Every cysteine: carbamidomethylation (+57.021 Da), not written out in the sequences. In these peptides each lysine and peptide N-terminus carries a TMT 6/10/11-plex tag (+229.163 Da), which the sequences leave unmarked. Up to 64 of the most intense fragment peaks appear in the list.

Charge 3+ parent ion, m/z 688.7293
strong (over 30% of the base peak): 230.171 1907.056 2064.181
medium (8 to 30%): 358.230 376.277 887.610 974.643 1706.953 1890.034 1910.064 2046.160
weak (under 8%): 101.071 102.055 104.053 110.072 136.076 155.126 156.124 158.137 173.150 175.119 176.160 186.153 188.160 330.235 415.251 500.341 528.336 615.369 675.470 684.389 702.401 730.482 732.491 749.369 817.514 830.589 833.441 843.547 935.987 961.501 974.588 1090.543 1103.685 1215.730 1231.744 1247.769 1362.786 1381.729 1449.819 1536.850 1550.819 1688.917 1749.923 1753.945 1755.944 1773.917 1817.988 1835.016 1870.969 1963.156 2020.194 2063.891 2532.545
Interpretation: QGISSMQESGPKK (confident, 99%)
PTMs: only the fixed ones
Molecular formula: C80[13C]12H157N20[15N]3O27S
Explained intensity: 59%
Bonds covered: 11 of 12
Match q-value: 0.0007
Protein match: Transcription initiation factor IIE subunit beta (GTF2E2, P29084)
Protein positions: 240-252
Taxon: Homo sapiens
Measured neutral mass: 2063.166 Da
Order not fixed by the main ion series: P11-K12
Peaks accounted for: y1 +K (376.277), y3 +PK (830.589), y4 +G (887.610), y5 +S (974.643), y6 +E (1103.685), y7 +Q (1231.744), y8 +M (1362.786), y9 +S (1449.819), y10 +S (1536.850), y12 +GI (1706.953), b1 +Q (358.230), b2 +G (415.251), b3 +I (528.336), b4 +S (615.369), b5 +S (702.401), b6 +M (833.441), b7 +Q (961.501), b8 +E (1090.543), b12 (1688.917), b5-H2O (684.389), a1 (330.235), a3 (500.341), precursor (2064.181), Imm-Q (101.071), Imm-E (102.055), Imm-M (104.053), intact tag (230.171)

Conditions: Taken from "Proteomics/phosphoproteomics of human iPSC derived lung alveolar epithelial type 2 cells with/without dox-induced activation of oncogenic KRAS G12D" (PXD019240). Origin (species): Homo sapiens. Recorded for this sample: strain: iPSC line with NKX2-1 GFP and SFTPC tdTomato reporters; material: iPSC-derived alveolar epithelial type 2 cells; genotype: doxycycline-inducible KRAS G12D in AAVS1; extract: whole proteome; tmt mix: doxycycline vs vehicle. Digestion was done with trypsin. For these measurements the instrument was Q Exactive HF-X. Note that fragments of known charge are reported as if singly charged.